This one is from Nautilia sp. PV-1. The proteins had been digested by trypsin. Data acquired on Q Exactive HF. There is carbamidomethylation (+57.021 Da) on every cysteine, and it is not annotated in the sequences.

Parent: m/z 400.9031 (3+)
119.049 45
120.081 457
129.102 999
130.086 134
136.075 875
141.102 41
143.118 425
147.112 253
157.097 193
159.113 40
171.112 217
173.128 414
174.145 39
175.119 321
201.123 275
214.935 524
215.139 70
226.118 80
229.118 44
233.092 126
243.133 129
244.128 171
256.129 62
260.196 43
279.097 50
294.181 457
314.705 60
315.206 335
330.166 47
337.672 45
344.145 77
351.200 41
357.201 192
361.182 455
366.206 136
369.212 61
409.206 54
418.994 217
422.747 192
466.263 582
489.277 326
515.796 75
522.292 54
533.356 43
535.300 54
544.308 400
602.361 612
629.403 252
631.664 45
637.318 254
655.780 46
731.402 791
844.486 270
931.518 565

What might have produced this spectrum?
LGVSLELKGER [near certain]

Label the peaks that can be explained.
129.102 = GV-CO internal, 731.402 = y6, 602.361 = y5, 466.263 = y8^2, 931.518 = y8, 361.182 = y3, 143.118 = a2, 173.128 = SL-CO internal, 544.308 = y10^2, 489.277 = y4, 175.119 = y1, 201.123 = SL internal, 844.486 = y7, 171.112 = b2, 157.097 = GV internal, 357.201 = y6-H2O^2, 422.747 = y7^2, 244.128 = GVS internal, 366.206 = y6^2, 243.133 = LE internal, 226.118 = GVS-H2O internal, 515.796 = y9^2, 215.139 = LE-CO internal, 535.300 = y10-H2O^2, 330.166 = SLE internal